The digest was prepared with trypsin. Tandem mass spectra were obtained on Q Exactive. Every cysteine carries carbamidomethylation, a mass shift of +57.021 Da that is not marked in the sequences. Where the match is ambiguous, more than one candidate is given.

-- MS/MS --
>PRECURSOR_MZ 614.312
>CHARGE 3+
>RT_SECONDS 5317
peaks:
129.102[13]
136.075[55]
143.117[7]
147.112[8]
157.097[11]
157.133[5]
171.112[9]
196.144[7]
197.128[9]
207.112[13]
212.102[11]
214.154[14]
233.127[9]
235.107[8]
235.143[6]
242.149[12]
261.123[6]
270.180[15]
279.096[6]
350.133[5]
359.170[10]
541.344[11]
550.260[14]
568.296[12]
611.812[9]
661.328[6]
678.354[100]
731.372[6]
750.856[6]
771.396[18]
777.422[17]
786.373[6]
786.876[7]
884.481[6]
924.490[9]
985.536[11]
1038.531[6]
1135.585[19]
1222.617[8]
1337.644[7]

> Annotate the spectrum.
147.11 y1 +K | 678.35 y5 | 777.42 y6 +V | 924.49 y7 +F | 1038.53 y8 +N | 1135.59 y9 +P | 568.30 y9²⁺ | 1222.62 y10 +S | 611.81 y10²⁺ | 1337.64 y11 +D | 750.86 y12²⁺ +Y | 786.37 y13²⁺ +A | 157.10 b2 +VG | 270.18 b3 +L | 661.33 y5-NH3 | 129.10 a2 | 143.12 int. GL-CO | 171.11 int. GL | 197.13 int. VP | 207.11 int. AY-CO | 212.10 int. PN | 233.13 int. PY-CO | 235.11 int. AY | 242.15 int. GLA | 261.12 int. PY | 279.10 int. YD | 350.13 int. AYD | 359.17 int. PNF | 136.08 immonium Y | 786.88 y13²⁺ isotope

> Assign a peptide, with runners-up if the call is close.
VGLAYDSPNFVPYRDK
Certainty: near certain, 99%
Competing matches: -

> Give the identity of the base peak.
That peak, m/z 678.354, is y5: the last 5 residues (PYRDK), charge 1+.